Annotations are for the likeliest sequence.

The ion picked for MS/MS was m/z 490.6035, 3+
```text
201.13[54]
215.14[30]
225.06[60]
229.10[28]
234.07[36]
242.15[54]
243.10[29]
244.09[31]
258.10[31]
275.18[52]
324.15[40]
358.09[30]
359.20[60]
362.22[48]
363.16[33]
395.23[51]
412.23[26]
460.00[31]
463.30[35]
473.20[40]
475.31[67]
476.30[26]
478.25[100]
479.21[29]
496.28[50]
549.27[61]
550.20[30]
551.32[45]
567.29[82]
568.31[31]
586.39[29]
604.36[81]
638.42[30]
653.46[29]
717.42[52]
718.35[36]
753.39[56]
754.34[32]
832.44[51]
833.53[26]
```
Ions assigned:
234.07 → y2+ +SK
362.22 → y3+ +K
475.31 → y4+ +L
604.36 → y5+ +E
717.42 → y6+ +L
832.44 → y7+ +D
225.06 → b2+ +HS
324.15 → b3+ +V
395.23 → b4+ +A
496.28 → b5+ +T
567.29 → b6+ +A
753.39 → b8+ +AD
586.39 → y5-H2O+
478.25 → b5-H2O+
549.27 → b6-H2O+
653.46 → b13-H2O++
359.20 → y10+++ or y6++
476.30 → y4+ iso1
479.21 → b5-H2O+ iso1
550.20 → b6-H2O+ iso1
568.31 → b6+ iso1
754.34 → b8+ iso1
833.53 → y7+ iso1
Top hit: HSVATAADLELKSK, probability 0.99
Mods: none | Matched intensity: 65% | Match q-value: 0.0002 | Organism: Homo sapiens | Neutral mass: 1468.789 Da | Order not shown by the fragments: H1-S2, S13-K14

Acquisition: organism=Homo sapiens. Sample conditions: strain: HEK293A; material: cells; genotype: co-transfected NTD-RRP1B and CTD-PP1g split TurboID; treatment: biotin labeling; time: 4 h biotin labeling; extract: streptavidin affinity purification, on-bead digestion. Digestion of the proteins employed trypsin. Precursors were fragmented using HCD; instrument: LTQ Orbitrap. The fragment scans are low resolution (about ±0.5 m/z).